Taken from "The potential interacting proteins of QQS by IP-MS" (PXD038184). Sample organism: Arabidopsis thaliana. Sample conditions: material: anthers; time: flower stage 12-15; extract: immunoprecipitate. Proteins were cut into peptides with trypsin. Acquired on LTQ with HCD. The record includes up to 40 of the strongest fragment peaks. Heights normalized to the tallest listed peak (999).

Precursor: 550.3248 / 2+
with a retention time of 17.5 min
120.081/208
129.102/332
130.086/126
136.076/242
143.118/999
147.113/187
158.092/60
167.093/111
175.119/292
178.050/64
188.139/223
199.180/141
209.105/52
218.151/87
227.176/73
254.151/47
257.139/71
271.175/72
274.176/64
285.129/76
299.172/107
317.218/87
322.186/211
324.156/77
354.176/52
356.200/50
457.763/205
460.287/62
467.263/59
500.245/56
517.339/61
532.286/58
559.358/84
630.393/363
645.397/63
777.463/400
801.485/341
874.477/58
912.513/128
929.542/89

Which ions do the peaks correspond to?
y1 +K: 147.113
y2 +A: 218.151
y3 +V: 317.218
y5 +SI: 517.339
y6 +Q: 645.397
y8 +GV: 801.485
y9 +Q: 929.542
b2 +[+57.0215]-IQ: 299.172
b3 +G: 356.200
y1-18: 129.102
y1-17: 130.086
y9-17: 912.513
a1: 143.118
a2: 271.175

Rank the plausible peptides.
{"[+57.0215]-IQGVQSIVAK": 0.90}

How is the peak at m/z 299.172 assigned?
At m/z 299.172: b2, corresponding to the first 2 residues (IQ), charge 1+.

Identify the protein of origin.
Nuclear transport factor 2B (NTF2B, Q9C7F5), residues 45 to 54; number of other genes with the same peptide: 1.

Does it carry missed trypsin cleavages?
None present.

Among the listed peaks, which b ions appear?
b2 and b3.